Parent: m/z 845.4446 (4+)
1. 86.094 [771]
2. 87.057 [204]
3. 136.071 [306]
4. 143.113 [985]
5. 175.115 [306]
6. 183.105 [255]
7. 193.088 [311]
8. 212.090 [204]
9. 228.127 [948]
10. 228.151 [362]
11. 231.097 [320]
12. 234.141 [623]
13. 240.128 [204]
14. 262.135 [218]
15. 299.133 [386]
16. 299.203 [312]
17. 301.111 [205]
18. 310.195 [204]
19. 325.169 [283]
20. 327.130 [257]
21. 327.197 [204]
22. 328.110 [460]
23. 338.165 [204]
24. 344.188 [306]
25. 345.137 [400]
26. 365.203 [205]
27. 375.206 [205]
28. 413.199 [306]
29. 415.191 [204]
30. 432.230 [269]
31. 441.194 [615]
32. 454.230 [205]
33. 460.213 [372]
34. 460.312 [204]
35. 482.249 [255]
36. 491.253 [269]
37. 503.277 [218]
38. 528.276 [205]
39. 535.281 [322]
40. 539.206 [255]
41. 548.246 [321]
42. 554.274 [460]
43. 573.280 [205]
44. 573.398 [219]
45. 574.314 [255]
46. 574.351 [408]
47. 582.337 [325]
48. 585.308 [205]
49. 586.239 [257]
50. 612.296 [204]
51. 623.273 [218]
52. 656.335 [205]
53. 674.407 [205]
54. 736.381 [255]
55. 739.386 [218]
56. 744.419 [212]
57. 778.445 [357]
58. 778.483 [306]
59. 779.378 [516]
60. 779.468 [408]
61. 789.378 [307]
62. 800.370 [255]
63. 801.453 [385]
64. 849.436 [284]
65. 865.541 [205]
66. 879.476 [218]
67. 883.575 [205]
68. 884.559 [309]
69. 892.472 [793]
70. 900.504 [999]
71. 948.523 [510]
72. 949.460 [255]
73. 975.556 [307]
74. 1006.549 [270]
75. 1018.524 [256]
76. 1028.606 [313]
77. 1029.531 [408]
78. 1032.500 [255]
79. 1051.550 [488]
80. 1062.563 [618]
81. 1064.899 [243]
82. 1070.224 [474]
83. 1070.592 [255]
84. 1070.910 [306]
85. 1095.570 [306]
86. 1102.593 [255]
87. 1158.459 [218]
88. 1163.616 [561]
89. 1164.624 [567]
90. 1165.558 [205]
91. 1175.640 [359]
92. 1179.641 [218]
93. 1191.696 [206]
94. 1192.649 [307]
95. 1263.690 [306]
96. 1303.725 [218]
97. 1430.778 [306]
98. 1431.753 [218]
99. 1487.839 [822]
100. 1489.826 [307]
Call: [+57.0215]-LGVEAEVHGIIGATENMIGPAAYKPDDILISK
Assignment confidence: speculative
Lower-ranked matches: none close
Neutral mass: 3377.749 Da
Ion assignments: y(8) = 900.504 | y(14) = 1487.839 | imm L/I = 86.094 | y(2) = 234.141 | b(10) = 1062.563 | y(31)^3+ = 1070.224 | y(19)-H2O^2+ = 1029.531 | b(11) = 1175.640 | y(9) = 1028.606 | a(3) = 299.203 | y(13) = 1430.778 | b(9) = 949.460 | y(5) = 573.398 | b(13) = 1303.725 | y(14)^2+ = 744.419 | b(6) = 656.335 | b(3) = 327.197 | y(4) = 460.312

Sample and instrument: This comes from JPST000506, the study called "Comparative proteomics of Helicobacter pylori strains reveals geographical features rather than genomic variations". Experimental condition: organism: Helicobacter pylori. The proteins had been digested by trypsin.